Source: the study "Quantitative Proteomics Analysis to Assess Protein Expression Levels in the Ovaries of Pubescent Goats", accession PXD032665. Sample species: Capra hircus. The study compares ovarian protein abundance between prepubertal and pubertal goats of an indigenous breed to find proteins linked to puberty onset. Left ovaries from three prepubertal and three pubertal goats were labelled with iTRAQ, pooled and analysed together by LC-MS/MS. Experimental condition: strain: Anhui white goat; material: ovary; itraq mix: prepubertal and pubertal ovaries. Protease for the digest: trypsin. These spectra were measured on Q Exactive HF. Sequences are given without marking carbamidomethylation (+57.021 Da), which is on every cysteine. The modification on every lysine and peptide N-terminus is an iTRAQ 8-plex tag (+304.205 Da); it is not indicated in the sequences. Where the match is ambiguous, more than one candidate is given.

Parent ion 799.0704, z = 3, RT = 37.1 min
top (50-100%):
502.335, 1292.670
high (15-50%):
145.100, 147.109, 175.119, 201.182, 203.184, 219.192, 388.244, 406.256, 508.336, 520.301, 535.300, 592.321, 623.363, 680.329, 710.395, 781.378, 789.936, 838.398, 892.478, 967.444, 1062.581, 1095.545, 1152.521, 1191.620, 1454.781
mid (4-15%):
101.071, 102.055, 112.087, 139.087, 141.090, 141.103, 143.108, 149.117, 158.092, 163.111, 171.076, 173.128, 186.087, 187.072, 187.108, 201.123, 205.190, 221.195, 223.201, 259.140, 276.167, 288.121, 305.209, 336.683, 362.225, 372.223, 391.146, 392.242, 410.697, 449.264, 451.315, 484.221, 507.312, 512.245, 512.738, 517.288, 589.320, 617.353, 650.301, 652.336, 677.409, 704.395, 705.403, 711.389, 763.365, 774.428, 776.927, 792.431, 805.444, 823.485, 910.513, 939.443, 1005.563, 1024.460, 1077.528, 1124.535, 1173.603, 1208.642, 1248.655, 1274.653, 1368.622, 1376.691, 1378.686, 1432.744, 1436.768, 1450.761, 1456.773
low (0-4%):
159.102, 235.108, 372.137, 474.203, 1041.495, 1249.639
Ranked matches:
1. SGACTGEGQFSVSLSN[+0.9840]GK, 99%
Modifications: deamidation on N16; Formula: C86[13C]14H163N27[15N]2O36S; Calculated monoisotopic mass: 2394.1947 Da; Error: -2.2 ppm; Share of listed intensity explained: 25%; Bond coverage: 15 of 17; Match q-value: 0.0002; From protein: Complement factor I (CFI, A0A452DTU9); Observed mass: 2394.189 Da
Peak identities:
ion	m/z
imm. Q	101.071
imm. E	102.055
tag ion	305.209
b1	392.242
b2	449.264
y1	451.315
y2	508.336
b3	520.301
y3	623.363
a4	652.336
b4	680.329
y4	710.395
b5-H2O	763.365
b5	781.378
y5	823.485
b6	838.398
y6	910.513
a7	939.443
b7	967.444
b8	1024.460
b9	1152.521